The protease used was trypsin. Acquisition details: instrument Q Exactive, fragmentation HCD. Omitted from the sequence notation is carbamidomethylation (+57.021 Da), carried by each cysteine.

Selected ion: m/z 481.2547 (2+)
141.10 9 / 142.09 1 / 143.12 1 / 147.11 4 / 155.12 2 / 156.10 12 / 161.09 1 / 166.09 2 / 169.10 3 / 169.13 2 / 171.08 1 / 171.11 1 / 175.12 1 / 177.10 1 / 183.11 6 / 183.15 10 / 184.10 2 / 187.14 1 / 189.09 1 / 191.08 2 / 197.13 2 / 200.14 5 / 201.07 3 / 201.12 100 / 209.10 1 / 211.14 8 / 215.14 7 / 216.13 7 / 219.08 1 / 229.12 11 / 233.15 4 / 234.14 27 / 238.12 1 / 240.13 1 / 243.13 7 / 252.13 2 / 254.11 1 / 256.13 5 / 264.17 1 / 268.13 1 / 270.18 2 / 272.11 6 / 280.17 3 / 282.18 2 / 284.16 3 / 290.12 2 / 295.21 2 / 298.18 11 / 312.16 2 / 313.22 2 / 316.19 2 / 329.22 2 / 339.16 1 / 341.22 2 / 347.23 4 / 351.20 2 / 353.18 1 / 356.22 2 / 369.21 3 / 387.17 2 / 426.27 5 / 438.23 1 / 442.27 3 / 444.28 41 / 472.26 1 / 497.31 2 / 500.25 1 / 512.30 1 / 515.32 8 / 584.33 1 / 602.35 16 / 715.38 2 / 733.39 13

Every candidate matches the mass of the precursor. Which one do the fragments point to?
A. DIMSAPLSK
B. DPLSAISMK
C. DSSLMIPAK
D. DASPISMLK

A, DIMSAPLSK.

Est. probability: 99%
Assigned peaks: 201.12: a2, 444.28: y4, 234.14: y2, 602.35: y6, 733.39: y7, 298.18: int(PLS), 229.12: b2, 183.15: int(PL-CO), 141.10: int(AP-CO), 211.14: int(PL), 515.32: y5, 216.13: y2-H2O, 272.11: int(MSA-H2O), 426.27: y4-H2O, 256.13: int(SAP), 147.11: y1, 347.23: y3, 280.17: int(PLS-H2O), 169.10: int(AP), 201.07: int(MS-H2O), 369.21: int(SAPL), 387.17: int(MSAP), 290.12: int(MSA), 329.22: y3-H2O, 497.31: y5-H2O, 191.08: int(MS-CO), 282.18: int(APL), 715.38: y7-H2O, 219.08: int(MS), 238.12: int(SAP-H2O)